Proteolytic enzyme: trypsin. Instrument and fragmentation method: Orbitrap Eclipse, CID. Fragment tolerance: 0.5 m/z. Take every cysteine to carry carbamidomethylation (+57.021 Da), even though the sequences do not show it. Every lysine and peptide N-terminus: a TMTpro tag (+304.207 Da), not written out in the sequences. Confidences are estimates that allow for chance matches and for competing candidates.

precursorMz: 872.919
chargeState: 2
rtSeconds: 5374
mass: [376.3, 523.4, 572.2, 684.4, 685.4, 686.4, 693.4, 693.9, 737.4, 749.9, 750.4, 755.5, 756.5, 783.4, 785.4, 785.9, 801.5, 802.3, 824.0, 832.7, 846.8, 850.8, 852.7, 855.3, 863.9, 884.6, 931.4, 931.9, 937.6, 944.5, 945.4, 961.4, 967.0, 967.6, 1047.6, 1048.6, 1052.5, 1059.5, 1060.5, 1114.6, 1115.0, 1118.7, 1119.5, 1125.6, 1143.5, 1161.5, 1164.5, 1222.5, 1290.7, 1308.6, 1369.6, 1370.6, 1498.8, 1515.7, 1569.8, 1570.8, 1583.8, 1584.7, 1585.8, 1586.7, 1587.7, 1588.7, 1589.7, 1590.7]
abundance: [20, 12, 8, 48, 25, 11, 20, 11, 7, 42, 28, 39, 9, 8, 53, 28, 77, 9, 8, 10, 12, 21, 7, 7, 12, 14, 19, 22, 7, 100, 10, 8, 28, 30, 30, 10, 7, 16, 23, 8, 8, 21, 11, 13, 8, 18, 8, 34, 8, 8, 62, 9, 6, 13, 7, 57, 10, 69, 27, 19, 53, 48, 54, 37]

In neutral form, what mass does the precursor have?
1743.823 Da; that is (m/z − 1.00728) times 2.

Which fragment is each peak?
y5 = 685.4; y7 +CV = 944.5; y8 +D = 1059.5; y9 +Y = 1222.5; y10 +F = 1369.6; b1 +A = 376.3; b2 +F = 523.4; b3 +Y = 686.4; b4 +D = 801.5; b5 +C = 961.4; b6 +V = 1060.5; b7 +T = 1161.5; b8 +F = 1308.6; b10 +FD = 1570.8; b4-H2O = 783.4; b7-H2O = 1143.5; b8-H2O = 1290.7; p-H2O++ = 863.9; b4 isotope = 802.3; y7 isotope = 945.4; y10 isotope = 1370.6

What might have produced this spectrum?
AFYDCVTFFDR
Confidence in the match: 0.99

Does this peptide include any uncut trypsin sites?
Count: 0.